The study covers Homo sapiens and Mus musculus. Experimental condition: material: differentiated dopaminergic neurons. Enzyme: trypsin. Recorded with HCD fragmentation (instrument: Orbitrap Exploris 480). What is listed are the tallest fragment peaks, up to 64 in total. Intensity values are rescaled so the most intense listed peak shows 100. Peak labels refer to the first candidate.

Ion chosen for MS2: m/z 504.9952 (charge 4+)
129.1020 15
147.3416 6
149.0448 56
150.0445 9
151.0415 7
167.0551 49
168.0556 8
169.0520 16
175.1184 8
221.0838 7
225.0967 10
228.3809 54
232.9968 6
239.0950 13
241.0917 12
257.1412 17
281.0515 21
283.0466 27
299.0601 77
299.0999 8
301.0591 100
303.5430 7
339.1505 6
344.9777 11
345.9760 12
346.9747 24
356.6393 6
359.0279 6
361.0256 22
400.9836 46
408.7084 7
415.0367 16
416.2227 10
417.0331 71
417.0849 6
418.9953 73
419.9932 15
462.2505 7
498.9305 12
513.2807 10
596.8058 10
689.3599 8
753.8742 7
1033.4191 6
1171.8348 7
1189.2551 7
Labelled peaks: 175.1184 [y1]; 416.2227 [y4]; 513.2807 [y5]; 257.1412 [y5²⁺]; 596.8058 [y11²⁺]; 689.3599 [y13²⁺]; 753.8742 [y14²⁺]; 225.0967 [b2]
Proposed sequence: HSASQEGQDTIRGHPGPSR (prob. 0.90)
Calculated mass: 2015.9522 Da; Mass error: -0.2 ppm; Backbone bonds with an ion: 7 of 18; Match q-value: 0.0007; Protein match: Filaggrin (FLG, P20930); Precursor neutral mass: 2015.952 Da